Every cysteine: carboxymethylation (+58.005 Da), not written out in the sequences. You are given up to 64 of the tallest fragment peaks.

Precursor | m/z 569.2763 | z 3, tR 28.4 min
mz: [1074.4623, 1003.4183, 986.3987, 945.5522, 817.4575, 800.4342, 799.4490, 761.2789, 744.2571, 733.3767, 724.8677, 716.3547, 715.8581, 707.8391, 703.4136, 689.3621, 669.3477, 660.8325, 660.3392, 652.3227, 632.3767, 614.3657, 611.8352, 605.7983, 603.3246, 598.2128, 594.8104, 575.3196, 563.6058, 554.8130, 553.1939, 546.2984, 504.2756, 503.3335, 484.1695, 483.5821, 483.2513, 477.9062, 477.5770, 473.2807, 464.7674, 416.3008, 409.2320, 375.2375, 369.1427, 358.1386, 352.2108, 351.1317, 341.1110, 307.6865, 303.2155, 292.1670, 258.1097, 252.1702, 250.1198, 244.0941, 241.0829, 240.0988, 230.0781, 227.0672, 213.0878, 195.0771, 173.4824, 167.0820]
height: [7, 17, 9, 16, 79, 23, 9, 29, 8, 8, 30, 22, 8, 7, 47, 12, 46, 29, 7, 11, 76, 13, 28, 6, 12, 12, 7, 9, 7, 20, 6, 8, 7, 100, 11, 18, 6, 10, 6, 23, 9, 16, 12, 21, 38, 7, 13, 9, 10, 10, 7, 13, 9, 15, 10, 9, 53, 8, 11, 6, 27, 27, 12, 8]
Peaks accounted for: y4 503.3335, y7 817.4575, y5 632.3767, b2 241.0829, y6 703.4136, y11++ 669.3477, b3 369.1427, y12-NH3++ 724.8677, b6 761.2789, y11-NH3++ 660.8325, y10++ 611.8352, a2 213.0878, y8++ 473.2807, y7-NH3 800.4342, y9++ 554.8130, b8 1003.4183, y8 945.5522, y3 416.3008, y4++ 252.1702, int YK 292.1670, y5-H2O 614.3657, y6++ 352.2108, y7++ 409.2320, y10-NH3++ 603.3246, b5 598.2128, int DN 230.0781, b4 484.1695, y5-H2O++ 307.6865, y7-H2O 799.4490, b8-NH3 986.3987, int EQ 258.1097, b3-H2O 351.1317, y8-NH3++ 464.7674, int QD 244.0941, y12++ 733.3767, y9-NH3++ 546.2984, int EQ-H2O 240.0988, b6-NH3 744.2571, y2 303.2155, b9 1074.4623, int QDN 358.1386, y11-H2O++ 660.3392, parent-NH3+++ 563.6058
Peptide candidates:
1. [-17.0265]-QEQDNYKNAESLRK (99%)
Calculated mass: 1704.8067 Da | Cleavages seen: 11 of 13 | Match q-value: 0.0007 | From protein: Paramyosin (MEDL_24660, A0A8S3RM96) | Protein's organism: Mytilus edulis | Neutral mass: 1704.807 Da

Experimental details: Source organism: Mytilus edulis. Gel bands reduced with DTT, alkylated with iodoacetic acid, trypsin digested; nano-LC on Acclaim PepMap C18, 3 h 2-35% acetonitrile gradient; Orbitrap Fusion, MS1 120,000 resolution, HCD MS2 at top speed. The digest was prepared with trypsin. These spectra were measured on Orbitrap Fusion.